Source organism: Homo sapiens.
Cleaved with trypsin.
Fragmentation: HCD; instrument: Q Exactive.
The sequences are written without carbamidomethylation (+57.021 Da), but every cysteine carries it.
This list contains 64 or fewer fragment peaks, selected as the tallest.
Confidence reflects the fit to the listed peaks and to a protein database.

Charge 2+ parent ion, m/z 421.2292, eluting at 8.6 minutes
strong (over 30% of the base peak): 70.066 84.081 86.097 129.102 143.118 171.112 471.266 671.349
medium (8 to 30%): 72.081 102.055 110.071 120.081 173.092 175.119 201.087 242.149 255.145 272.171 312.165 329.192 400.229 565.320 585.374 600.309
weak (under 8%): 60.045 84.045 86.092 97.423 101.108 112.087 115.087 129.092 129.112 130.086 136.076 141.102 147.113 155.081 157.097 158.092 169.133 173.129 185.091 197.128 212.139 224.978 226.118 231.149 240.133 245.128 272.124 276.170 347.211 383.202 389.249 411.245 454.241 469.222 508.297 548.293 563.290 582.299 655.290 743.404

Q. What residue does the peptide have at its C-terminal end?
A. R, that is, arginine.

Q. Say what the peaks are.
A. 143.118 a2 | 86.097 imm L/I | 171.112 b2 | 70.066 imm P | 471.266 y5 | 671.349 y7 | 175.119 y1 | 400.229 y4 | 173.092 int(AE-CO) | 201.087 int(AE) | 329.192 y3 | 600.309 y6 | 255.145 y2-NH3 | 272.171 y2 | 312.165 y3-NH3 | 242.149 b3 | 102.055 imm E | 155.081 int(GP) | 84.045 imm E-H2O | 383.202 y4-NH3 | 272.124 int(AEA) | 582.299 y6-H2O | 112.087 imm R-NH3 | 158.092 y1-NH3 | 226.118 int(AGP) | 454.241 y5-NH3 | 129.112 imm R

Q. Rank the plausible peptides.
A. GLAEAAGPR
Certainty: 99%

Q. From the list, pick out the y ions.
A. y1, y2, y3, y4, y5, y6 and y7.

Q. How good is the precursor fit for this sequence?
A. The error is -1.8 ppm relative to the theoretical m/z of 421.2300.

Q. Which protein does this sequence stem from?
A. Membrane protein FAM174A (FAM174A, Q8TBP5), residues 69 to 77.